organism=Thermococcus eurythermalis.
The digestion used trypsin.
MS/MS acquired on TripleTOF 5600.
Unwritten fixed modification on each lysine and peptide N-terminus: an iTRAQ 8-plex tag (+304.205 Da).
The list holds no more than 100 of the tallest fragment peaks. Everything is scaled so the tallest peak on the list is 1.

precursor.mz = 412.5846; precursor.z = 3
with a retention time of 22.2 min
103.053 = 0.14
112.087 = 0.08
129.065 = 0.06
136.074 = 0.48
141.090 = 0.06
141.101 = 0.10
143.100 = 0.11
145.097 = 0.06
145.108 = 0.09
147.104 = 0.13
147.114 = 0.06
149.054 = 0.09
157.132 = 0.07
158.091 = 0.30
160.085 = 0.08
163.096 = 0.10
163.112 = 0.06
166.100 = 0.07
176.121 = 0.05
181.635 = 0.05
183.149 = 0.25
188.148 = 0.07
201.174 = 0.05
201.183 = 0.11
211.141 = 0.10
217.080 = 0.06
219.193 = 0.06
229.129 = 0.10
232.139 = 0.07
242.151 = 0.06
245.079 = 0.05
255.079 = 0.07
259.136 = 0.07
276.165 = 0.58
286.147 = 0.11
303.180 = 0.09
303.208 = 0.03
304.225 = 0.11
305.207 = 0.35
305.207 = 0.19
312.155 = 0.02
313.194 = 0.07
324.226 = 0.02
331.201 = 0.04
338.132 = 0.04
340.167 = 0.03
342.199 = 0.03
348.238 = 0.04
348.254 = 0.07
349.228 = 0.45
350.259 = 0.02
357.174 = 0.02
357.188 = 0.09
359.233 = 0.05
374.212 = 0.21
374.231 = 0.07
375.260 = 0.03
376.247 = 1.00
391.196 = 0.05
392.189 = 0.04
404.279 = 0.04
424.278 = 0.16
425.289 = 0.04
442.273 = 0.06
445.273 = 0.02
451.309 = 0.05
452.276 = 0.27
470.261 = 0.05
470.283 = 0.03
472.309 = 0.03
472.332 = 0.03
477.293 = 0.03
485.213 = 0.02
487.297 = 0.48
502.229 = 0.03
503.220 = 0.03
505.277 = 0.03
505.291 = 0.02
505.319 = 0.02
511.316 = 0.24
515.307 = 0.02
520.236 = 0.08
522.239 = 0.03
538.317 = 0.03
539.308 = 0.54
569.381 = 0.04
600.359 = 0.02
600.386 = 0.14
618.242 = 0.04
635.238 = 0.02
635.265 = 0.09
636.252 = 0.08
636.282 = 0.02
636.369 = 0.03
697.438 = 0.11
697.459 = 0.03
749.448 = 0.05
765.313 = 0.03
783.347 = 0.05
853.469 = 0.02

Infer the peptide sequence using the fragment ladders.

From precursor m/z 412.5846 and charge 3+, the neutral mass comes to 1234.732 Da.

We read the y series from the C-terminus, starting from water plus a proton (19.018):
y? 303.180: +284.162 = a gap that could be Q + R
y? 374.212: +71.032 = A
y? 487.297: +113.085 = L/I
y? 600.386: +113.089 = L/I
y? 697.438: +97.052 = P
Remainder from the last y ion to MH+: 538.30 = a gap that could be A + Y, or F + S, or H + P, after taking off the terminal +304.21

We read the b series from the N-terminus, starting from a proton (1.007):
b1 376.247: +375.240 = A with the terminal +304.21
b2 539.308: +163.061 = Y
b3 636.369: +97.061 = P
b4 749.448: +113.079 = L/I

The steps fix AYPLLA(284.162 Da), where a mass stands for residues that they leave open. L is written for L/I.

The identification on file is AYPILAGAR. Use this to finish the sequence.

284.162: GAR, 284.160 by calculation
Whole peptide: calculated 1234.734 Da, measured 1234.732.

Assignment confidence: high
Annotation: 112.087 (imm(R-NH3)); 136.074 (imm(Y)); 158.091 (y1-NH3); 229.129 (y2-NH3); 242.151 (internal LAG); 286.147 (y3-NH3); 303.180 (y3); 324.226 (internal PIL); 348.254 (a1); 357.188 (y4-NH3); 374.212 (y4); 376.247 (b1); 487.297 (y5); 511.316 (a2); 539.308 (b2); 600.386 (y6); 636.369 (b3); 697.438 (y7); 749.448 (b4)